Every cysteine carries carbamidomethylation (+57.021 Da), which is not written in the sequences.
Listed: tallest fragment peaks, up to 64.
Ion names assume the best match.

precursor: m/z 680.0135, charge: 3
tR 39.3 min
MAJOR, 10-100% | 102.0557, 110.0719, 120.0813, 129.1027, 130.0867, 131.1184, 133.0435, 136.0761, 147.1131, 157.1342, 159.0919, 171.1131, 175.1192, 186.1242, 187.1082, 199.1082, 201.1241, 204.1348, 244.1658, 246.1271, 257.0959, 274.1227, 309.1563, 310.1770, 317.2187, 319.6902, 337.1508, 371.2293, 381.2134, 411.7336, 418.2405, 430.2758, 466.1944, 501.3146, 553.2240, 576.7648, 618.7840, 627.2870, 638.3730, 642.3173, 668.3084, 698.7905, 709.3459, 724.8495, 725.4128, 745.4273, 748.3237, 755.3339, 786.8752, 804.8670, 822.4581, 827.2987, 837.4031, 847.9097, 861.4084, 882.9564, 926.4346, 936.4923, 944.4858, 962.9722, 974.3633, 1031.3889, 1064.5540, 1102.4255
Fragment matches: y1 +K at 147.11, y2 +G at 204.13, y3 +L at 317.22, y13++ at 745.43, y15++ +CD at 882.96, y16++ +C at 962.97, y16+++ at 642.32, b2 +LC at 274.12, b11++ at 698.79, b12++ +I at 755.33, b13++ +V at 804.87, b14++ +I at 861.41, y1-H2O at 129.10, y1-NH3 at 130.09, y2-H2O at 186.12, y2-NH3 at 187.11, a2 at 246.13, imm. E at 102.06, imm. H at 110.07, imm. C(cam) at 133.04
Likeliest peptide: LCCDHENVRPDIVILGK, probability 0.99
Mods: only the fixed ones; Chemical formula: C86H144N26O27S2; Calculated mass: 2037.0136 Da; Bonds covered: 9 of 16; Protein match: Ornithine aminotransferase (LOC116303457, A0A6P8IRH7); Residues: 269-285; Order taken from the database: C3-D4, H5-D11

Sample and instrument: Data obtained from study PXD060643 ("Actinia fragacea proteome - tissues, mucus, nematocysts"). Source species: Actinia fragacea. Protease: trypsin. For these measurements the instrument was Q Exactive HF and fragmentation was done by HCD.